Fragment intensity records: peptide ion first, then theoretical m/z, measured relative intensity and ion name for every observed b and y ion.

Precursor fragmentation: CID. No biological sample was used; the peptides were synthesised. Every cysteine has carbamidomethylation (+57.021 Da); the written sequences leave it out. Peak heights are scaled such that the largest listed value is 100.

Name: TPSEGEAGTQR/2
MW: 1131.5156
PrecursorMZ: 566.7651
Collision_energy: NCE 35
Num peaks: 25
175.119 3 y1
199.108 15 b2
266.646 1 y5 2+
286.140 5 b3
303.178 5 y2
331.167 1 y6 2+
359.678 1 y7 2+
404.225 8 y3
415.182 17 b4
424.199 1 y8 2+
461.247 42 y4
467.715 15 y9 2+
472.204 4 b5
516.241 95 y10 2+
532.284 55 y5
601.246 11 b6
661.326 21 y6
672.284 9 b7
718.348 100 y7
729.305 1 b8
830.353 2 b9
847.390 26 y8
934.422 52 y9
958.411 2 b10
1031.475 1 y10

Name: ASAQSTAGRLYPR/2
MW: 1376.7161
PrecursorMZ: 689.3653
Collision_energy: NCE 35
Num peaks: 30
230.114 2 b3
272.172 32 y2
358.172 4 b4
381.224 2 y6 2+
415.709 3 b9 2+
416.743 9 y7 2+
435.235 26 y3
445.204 3 b5
467.267 7 y8 2+
472.251 1 b10 2+
510.783 22 y9 2+
546.252 3 b6
548.319 44 y4
574.812 16 y10 2+
602.309 5 b12 2+
610.331 33 y11 2+
617.289 4 b7
653.847 12 y12 2+
674.310 40 b8
704.420 2 y5
761.442 6 y6
830.411 33 b9
832.479 6 y7
933.526 3 y8
943.496 27 b10
1020.559 7 y9
1106.559 100 b11
1148.617 1 y10
1203.612 20 b12
1219.654 1 y11

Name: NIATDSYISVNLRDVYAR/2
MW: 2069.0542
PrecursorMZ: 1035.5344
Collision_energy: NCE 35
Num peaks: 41
299.171 1 b3
400.219 1 b4
409.219 2 y3
508.288 20 y4
515.246 1 b5
553.309 1 y9 2+
596.825 1 y10 2+
602.278 1 b6
623.315 5 y5
653.367 1 y11 2+
724.381 1 b13 2+
734.899 3 y12 2+
765.341 1 b7
778.415 100 y13 2+
779.416 4 y6
831.428 1 b15 2+
835.928 4 y14 2+
878.425 1 b8
886.452 2 y15 2+
892.500 1 y7
921.971 4 y16 2+
948.479 1 b17 2+
965.457 1 b9
978.513 2 y17 2+
1006.543 3 y8
1064.526 1 b10
1105.611 1 y9
1178.569 1 b11
1192.643 2 y10
1291.653 1 b12
1305.727 1 y11
1447.754 3 b13
1468.791 1 y12
1555.823 1 y13
1562.781 29 b14
1661.849 2 b15
1670.850 1 y14
1771.897 1 y15
1824.913 1 b16
1842.934 1 y16
1895.950 5 b17

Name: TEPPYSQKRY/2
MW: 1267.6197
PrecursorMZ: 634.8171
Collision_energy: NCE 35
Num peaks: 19
182.081 2 y1
231.098 1 b2
328.150 3 b3
338.182 4 y2
425.203 1 b4
466.230 1 b8 2+
466.277 1 y3
471.246 6 y7 2+
519.772 100 y8 2+
544.280 47 b9 2+
584.293 2 y9 2+
588.266 2 b5
675.298 1 b6
681.368 1 y5
803.357 1 b7
844.431 1 y6
931.452 1 b8
941.484 8 y7
1038.537 2 y8